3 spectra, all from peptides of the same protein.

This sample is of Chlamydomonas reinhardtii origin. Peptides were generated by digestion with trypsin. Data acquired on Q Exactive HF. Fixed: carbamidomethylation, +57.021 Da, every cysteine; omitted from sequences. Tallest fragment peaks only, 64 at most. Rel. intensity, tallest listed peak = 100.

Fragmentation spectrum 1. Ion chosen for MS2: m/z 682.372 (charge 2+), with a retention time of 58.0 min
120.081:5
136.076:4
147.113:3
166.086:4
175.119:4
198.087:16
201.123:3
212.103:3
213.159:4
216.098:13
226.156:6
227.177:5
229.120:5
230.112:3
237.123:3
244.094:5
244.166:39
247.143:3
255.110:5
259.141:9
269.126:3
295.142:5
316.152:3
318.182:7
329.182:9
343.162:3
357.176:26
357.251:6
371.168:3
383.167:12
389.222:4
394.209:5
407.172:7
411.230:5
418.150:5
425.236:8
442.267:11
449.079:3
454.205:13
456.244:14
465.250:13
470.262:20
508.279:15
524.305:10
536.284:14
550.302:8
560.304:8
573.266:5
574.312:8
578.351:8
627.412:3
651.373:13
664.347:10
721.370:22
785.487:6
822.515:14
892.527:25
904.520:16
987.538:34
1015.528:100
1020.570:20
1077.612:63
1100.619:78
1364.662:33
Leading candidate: ASGAGGAAAVFFIPK
Estimated confidence: 99%
Competing matches: none
Interpreted peaks: 1077.612 y11 | 244.166 y2 | 892.527 y8 | 198.087 b3-H2O | 465.250 AVFF internal | 216.098 b3 | 454.205 b7-H2O | 383.167 b6-H2O | 318.182 AVF internal | 357.251 y3 | 226.156 y2-H2O | 120.081 imm F | 389.222 AAVF internal | 147.113 y1 | 269.126 b4-H2O

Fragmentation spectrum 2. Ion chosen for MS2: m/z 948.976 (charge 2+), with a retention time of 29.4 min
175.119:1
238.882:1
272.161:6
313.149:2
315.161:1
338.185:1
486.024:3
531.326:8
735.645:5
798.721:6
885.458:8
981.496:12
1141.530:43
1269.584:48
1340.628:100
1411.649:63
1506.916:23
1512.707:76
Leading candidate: SAILTAAQCATYDEVKR
Estimated confidence: 99%
Competing matches: none
Interpreted peaks: 1340.628 y11 | 1512.707 y13 | 1411.649 y12 | 1269.584 y10 | 1141.530 y9 | 981.496 y8 | 531.326 y4 | 272.161 b3 | 175.119 y1

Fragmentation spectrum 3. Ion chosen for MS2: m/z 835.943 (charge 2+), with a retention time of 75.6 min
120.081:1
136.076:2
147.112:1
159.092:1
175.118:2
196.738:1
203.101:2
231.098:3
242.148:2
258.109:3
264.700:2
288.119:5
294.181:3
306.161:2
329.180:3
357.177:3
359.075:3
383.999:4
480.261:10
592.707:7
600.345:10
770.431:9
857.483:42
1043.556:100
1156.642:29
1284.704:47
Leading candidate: TEGVGALWSGLGPSLAR
Estimated confidence: 99%
Competing matches: none
Interpreted peaks: 1043.556 y10 | 1284.704 y13 | 857.483 y9 | 1156.642 y11 | 600.345 y6 | 288.119 b3 | 231.098 b2 | 175.118 y1 | 242.148 GAL internal | 203.101 a2 | 159.092 imm W

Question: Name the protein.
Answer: Mitochondrial substrate carrier protein (CHLRE_15g641200v5, A8JHJ5).

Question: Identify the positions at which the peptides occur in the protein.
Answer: ASGAGGAAAVFFIPK (17-31), TEGVGALWSGLGPSLAR (87-103), SAILTAAQCATYDEVKR (199-215).

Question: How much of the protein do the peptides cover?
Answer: The peptides cover 49 of the 315 residues, i.e. 16%.